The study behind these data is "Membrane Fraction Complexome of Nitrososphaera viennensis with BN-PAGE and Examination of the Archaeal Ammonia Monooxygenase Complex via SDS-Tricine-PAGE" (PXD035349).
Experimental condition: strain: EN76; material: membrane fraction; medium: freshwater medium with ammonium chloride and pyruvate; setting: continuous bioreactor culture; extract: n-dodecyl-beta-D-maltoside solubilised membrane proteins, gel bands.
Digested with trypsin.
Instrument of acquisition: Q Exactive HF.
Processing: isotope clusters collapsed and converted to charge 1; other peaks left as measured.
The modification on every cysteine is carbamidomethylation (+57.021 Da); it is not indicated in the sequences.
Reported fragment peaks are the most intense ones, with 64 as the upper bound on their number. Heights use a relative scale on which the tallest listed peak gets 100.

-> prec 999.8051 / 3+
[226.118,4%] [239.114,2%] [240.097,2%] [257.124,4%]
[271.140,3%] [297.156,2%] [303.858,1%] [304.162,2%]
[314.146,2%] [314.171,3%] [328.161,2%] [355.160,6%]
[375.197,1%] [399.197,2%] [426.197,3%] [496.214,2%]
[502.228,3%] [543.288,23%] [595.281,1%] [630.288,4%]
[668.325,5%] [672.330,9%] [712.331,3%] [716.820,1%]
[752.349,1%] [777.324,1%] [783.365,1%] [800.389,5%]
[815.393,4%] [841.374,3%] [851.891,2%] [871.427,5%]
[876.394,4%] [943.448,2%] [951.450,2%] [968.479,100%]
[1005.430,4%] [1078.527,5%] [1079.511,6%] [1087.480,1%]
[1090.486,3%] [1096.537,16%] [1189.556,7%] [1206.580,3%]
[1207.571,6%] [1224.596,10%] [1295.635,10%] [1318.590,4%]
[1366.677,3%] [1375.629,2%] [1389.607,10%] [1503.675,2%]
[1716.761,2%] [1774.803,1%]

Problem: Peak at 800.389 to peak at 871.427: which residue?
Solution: The residue mass of alanine (A) is 71.037, which matches the gap of 71.038.

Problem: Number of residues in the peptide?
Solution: Its length is 28 residues.

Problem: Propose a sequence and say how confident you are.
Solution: AELPQEFQM[Oxidation]VEGGAQAAQQPAQEPAAER
Confidence in the match: secure, 99%

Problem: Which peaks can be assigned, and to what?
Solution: internal PQ (226.118), internal QQ (257.124), internal AQA (271.140), internal QPA (297.156), y(2) (304.162), internal GGAQ (314.146), b(3) (314.171), internal AQQ (328.161), internal PQE (355.160), y(3) (375.197), internal QAAQ (399.197), internal PAQE (426.197), internal PQEF (502.228), y(5) (543.288), internal PQEFQ (630.288), b(6) (668.325), y(6) (672.330), internal PQEFQM[Oxidation] (777.324), y(7)-NH3 (783.365), y(7) (800.389), b(7) (815.393), y(8) (871.427), b(8) (943.448), y(9)-NH3 (951.450), y(9) (968.479), y(10)-H2O (1078.527), y(10)-NH3 (1079.511), b(9) (1090.486), y(10) (1096.537), b(10) (1189.556), y(11)-H2O (1206.580), y(11)-NH3 (1207.571), y(11) (1224.596), y(12) (1295.635), b(11) (1318.590), y(13) (1366.677), b(12) (1375.629), b(14) (1503.675)